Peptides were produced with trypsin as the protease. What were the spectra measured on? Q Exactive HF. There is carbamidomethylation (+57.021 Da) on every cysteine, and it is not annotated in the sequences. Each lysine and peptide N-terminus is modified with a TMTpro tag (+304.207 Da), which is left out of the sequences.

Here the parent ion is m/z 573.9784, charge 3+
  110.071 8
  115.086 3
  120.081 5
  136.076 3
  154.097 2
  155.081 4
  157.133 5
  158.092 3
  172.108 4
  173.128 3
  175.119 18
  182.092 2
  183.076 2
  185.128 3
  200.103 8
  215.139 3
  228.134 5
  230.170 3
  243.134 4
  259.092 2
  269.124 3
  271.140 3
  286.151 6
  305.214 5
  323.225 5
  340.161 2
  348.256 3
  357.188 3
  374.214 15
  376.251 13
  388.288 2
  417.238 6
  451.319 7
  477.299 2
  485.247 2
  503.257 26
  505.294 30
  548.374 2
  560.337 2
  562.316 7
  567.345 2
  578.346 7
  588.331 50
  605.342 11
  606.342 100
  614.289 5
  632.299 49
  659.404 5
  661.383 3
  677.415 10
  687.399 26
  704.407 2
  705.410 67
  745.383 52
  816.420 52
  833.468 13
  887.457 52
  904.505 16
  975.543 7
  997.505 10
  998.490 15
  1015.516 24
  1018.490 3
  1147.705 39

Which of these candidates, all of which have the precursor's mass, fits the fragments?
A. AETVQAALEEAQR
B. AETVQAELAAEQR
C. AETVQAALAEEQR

A, sequence AETVQAALEEAQR. Count the b and y ions that match: 15 for A, 11 for B and 13 for C.

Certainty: 99%
Interpreted peaks:
157.133 → int AL-CO
158.092 → y1-NH3
172.108 → int QA-CO
175.119 → y1
185.128 → int AL
200.103 → int QA
215.139 → int LE-CO
228.134 → int VQ
243.134 → int LE
259.092 → int EE
271.140 → int QAA
286.151 → y2-NH3
305.214 → cleaved tag
348.256 → a1
357.188 → y3-NH3
374.214 → y3
376.251 → b1
477.299 → a2
485.247 → y4-H2O
503.257 → y4
505.294 → b2
578.346 → a3
588.331 → b3-H2O
606.342 → b3
614.289 → y5-H2O
632.299 → y5
677.415 → a4
687.399 → b4-H2O
705.410 → b4
745.383 → y6
816.420 → y7
833.468 → b5
887.457 → y8
904.505 → b6
975.543 → b7
997.505 → y9-H2O
998.490 → y9-NH3
1015.516 → y9